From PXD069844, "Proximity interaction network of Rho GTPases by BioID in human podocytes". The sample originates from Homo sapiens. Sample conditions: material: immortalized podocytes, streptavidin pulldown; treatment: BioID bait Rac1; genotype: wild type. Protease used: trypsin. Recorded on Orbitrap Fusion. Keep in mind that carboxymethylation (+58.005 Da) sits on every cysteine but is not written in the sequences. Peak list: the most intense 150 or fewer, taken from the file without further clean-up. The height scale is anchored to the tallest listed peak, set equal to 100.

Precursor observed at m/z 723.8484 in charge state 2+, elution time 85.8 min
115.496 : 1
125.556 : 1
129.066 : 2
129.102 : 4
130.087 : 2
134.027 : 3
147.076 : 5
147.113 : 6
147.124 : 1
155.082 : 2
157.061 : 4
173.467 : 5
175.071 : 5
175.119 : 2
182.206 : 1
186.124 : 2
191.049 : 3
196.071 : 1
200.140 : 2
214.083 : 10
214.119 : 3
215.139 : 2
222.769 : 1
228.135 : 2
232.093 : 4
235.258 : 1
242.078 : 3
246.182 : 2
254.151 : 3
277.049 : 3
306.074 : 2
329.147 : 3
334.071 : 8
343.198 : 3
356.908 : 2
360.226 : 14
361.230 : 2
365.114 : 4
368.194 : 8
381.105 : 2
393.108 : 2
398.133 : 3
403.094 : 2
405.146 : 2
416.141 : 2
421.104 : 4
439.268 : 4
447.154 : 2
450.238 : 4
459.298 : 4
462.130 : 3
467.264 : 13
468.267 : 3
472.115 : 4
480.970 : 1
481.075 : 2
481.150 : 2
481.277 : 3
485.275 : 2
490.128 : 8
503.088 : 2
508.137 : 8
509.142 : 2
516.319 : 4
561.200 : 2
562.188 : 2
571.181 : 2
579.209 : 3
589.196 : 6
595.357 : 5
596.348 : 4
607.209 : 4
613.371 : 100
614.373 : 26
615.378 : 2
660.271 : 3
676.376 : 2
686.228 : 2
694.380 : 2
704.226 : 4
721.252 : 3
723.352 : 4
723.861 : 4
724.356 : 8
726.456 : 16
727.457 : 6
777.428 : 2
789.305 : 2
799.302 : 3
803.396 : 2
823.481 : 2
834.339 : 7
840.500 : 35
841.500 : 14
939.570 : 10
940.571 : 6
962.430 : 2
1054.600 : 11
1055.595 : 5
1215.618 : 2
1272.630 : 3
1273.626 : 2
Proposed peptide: SSGCDVNLPGVNVK (prob. 99%)
Monoisotopic mass: 1445.6820 Da
Error: +0.1 ppm
Matched intensity: 78%
Bonds covered: 12 of 13
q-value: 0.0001
Protein: Neuroblast differentiation-associated protein AHNAK (AHNAK, Q09666)
Protein positions: 5499-5512
Protein's organism: Homo sapiens
Observed mass: 1445.682 Da
Order not shown by the fragments: none
Fragment matches:
129.102,y1-H2O
130.087,y1-NH3
147.076,a2
147.113,y1
155.082,int(PG)
157.061,b2-H2O
175.071,b2
186.124,int(VN-CO)
200.140,int(NL-CO)
214.083,b3-H2O
214.119,int(VN)
228.135,int(NL)
232.093,b3
246.182,y2
254.151,int(PGV)
277.049,int(CD)
329.147,int(DVN)
334.071,int(GCD)
343.198,y3-NH3
360.226,y3
361.230,y3 13C
365.114,a4
368.194,int(PGVN)
393.108,b4
421.104,int(SGCD)
459.298,y4
467.264,int(PGVNV)
468.267,int(PGVNV) 13C
490.128,b5-H2O
508.137,b5
509.142,b5 13C
516.319,y5
579.209,a6
589.196,b6-H2O
596.348,y6-NH3
607.209,b6
613.371,y6
614.373,y6 13C
615.378,y6 13C2
704.226,b7-NH3
721.252,b7
726.456,y7
727.457,y7 13C
823.481,y8-NH3
834.339,b8
840.500,y8
841.500,y8 13C
939.570,y9
940.571,y9 13C
1054.600,y10
1055.595,y10 13C
1215.618,y11
1272.630,y12
1273.626,y12 13C